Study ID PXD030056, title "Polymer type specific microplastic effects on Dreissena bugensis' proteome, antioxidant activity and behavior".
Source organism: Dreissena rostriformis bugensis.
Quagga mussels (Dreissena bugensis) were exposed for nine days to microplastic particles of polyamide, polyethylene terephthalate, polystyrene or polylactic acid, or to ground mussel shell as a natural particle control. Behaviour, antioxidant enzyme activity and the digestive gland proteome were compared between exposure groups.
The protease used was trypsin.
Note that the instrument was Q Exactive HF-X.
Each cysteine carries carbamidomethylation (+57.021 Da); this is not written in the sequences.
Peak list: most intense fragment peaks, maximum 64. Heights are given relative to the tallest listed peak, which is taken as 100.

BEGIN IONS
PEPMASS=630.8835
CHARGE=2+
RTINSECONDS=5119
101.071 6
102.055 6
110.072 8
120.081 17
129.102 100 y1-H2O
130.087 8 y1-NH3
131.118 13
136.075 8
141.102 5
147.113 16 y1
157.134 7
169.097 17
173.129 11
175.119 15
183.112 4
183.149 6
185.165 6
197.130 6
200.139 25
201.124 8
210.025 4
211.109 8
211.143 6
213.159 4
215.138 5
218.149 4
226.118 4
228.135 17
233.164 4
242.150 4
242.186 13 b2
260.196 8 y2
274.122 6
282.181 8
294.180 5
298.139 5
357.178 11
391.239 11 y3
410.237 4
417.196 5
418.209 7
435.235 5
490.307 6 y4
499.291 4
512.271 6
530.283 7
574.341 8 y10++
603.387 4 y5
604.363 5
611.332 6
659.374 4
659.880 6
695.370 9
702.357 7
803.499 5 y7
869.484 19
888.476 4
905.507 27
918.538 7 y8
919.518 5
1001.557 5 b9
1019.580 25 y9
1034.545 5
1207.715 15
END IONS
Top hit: IKTDTVLVMLK (prob. 0.99)